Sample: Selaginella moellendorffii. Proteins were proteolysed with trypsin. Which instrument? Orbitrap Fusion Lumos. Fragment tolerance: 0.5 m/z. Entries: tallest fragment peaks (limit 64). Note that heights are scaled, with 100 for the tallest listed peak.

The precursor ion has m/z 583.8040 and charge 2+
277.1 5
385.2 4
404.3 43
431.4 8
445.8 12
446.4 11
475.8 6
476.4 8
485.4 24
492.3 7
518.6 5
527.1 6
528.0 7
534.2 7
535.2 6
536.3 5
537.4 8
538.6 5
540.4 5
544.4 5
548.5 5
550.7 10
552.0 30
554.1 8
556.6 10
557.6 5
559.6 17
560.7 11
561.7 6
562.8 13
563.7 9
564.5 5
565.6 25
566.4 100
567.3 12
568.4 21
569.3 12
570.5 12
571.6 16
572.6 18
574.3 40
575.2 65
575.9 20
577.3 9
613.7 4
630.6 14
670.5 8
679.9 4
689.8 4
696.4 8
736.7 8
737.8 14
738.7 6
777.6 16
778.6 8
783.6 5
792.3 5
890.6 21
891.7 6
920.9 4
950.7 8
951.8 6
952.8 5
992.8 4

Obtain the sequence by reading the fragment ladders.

Neutral precursor mass: 1165.593 Da, from m/z 583.8040 at charge 2+.

Reading from the C-terminal end, the y series starts at water plus a proton (19.018):
y(n) 431.4: +412.4 = an open gap
y(n) 559.6: +128.2 = K/Q
y(n) 630.6: +71.0 = A
y(n) 777.6: +147.0 = tentatively F, or M(+15.99)
y(n) 890.6: +113.0 = L/I
Delta mass, final y ion to intact peptide (MH+): 276.0 = a gap that fits E + F, or E + M(+15.99), or L/I + Y (order open)

b series read N-terminus first; origin at a proton (1.007):
b(n) 537.4: +536.4 = an open gap
b(n) 736.7: +199.3 = a gap that fits A + K/Q (order open)
b(n) 992.8: +256.1 = tentatively K/Q + K/Q
The gap from the last b ion to the whole peptide (MH+, less water) is 155.8, which corresponds to R

Partial sequence: [276.0 Da]L[147.0 Da]A(K/Q)[256.1 Da]R. Read L as L or I.

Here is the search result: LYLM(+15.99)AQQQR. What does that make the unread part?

- LY: calculated 276.147, observed 276.0
- M(+15.99): calculated 147.035, observed 147.0
- QQ: calculated 256.117, observed 256.1
Its calculated mass is 1165.591 Da, and the precursor gives 1165.593.

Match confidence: high
Fragment ions:
431.4,y3
559.6,y4
630.6,y5
777.6,y6
890.6,y7
445.8,y7++
537.4,b4
736.7,b6
992.8,b8
575.2,p-H2O++
778.6,y6 iso1
891.7,y7 iso1